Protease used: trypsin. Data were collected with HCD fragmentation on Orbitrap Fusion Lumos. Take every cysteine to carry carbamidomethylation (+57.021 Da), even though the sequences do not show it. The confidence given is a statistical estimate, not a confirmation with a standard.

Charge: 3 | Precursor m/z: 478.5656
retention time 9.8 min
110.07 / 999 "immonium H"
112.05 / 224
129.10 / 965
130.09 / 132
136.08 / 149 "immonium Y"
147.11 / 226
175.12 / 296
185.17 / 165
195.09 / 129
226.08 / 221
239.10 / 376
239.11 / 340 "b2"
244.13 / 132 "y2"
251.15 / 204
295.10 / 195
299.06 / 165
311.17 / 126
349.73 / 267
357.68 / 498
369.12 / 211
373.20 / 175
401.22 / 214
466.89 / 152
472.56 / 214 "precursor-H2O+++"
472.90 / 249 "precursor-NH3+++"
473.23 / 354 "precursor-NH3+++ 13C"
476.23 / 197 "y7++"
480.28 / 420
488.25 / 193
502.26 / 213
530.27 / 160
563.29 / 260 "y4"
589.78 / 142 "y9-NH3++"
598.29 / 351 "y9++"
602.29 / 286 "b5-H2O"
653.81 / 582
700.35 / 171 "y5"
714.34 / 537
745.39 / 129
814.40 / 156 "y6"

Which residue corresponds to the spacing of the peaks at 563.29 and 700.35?
Delta = 137.06; match: histidine (H) (residue mass 137.06).

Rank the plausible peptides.
- HTPFHNHYRPQ	confident, 99%

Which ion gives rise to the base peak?
The ion at m/z 110.07 is immonium H, corresponding to the immonium ion of histidine.

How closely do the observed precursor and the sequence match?
The m/z calculates to 478.5656, so the error is +0.1 ppm.

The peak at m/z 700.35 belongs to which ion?
The m/z 700.35 peak is y5, meaning the last 5 residues (HYRPQ), charge 1+.